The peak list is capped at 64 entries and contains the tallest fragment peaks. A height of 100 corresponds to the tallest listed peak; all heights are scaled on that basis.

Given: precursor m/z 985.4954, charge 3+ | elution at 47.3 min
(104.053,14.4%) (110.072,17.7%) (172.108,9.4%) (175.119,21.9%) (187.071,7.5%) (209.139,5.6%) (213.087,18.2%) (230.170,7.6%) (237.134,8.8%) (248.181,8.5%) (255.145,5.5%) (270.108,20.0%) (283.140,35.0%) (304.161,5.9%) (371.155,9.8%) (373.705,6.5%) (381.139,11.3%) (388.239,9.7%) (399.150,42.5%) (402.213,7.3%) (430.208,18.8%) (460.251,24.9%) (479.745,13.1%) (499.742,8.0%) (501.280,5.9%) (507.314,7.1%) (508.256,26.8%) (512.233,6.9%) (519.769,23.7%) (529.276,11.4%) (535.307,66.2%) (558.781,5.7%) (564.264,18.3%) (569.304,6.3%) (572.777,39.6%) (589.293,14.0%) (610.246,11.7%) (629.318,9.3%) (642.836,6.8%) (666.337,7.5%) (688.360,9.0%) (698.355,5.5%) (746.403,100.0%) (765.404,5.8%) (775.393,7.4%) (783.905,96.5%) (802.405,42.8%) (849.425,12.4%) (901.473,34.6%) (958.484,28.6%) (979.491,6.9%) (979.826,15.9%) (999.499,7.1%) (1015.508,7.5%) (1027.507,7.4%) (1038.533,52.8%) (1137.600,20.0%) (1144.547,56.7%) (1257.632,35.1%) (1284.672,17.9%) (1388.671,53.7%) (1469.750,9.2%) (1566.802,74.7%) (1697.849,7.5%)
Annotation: 175.119 is y1, 304.161 is y2, 460.251 is y4, 589.293 is y5, 688.360 is y6, 802.405 is y7, 901.473 is y8, 1038.533 is y9, 519.769 is y9 2+, 1137.600 is y10, 569.304 is y10 2+, 1284.672 is y11, 642.836 is y11 2+, 1469.750 is y13, 1566.802 is y14, 783.905 is y14 2+, 1697.849 is y15, 849.425 is y15 2+, 388.239 is b2, 535.307 is b3, 746.403 is b5, 958.484 is b7, 1015.508 is b8, 1144.547 is b9, 1257.632 is b10, 1388.671 is b11, 1027.507 is b17 2+, 698.355 is y12-NH3 2+, 775.393 is y14-NH3 2+, 507.314 is a3, 979.491 is precursor-H2O 3+, 979.826 is precursor-NH3 3+, 187.071 is int GE, 209.139 is int VH-CO, 213.087 is int PD, 237.134 is int VH, 270.108 is int PDG, 283.140 is int PGQ, 399.150 is int PDGE, 430.208 is int PGQF, 512.233 is int PDGEL, 529.276 is int PGQFV, 610.246 is int PNPDGE, 666.337 is int PGQFVH, 104.053 is M immonium, 110.072 is H immonium, 230.170 is whole tag
Top candidate: (+229.16)-GTFPNPDGELMPGQFVHVNVEGVER
Match probability: 0.99
Theoretical neutral mass: 2953.4595 Da; Precursor mass error: +1.6 ppm; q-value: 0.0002; Residues the ladder does not order: G1-T2, P4-N5, P6-D7, G13-Q14, G22-V23

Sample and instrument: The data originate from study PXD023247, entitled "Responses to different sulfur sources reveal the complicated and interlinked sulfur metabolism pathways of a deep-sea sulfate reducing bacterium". Species of origin: Oceanidesulfovibrio marinus. Proteins were cut into peptides with trypsin. Instrument used: Q Exactive Plus. Fragmentation used: HCD.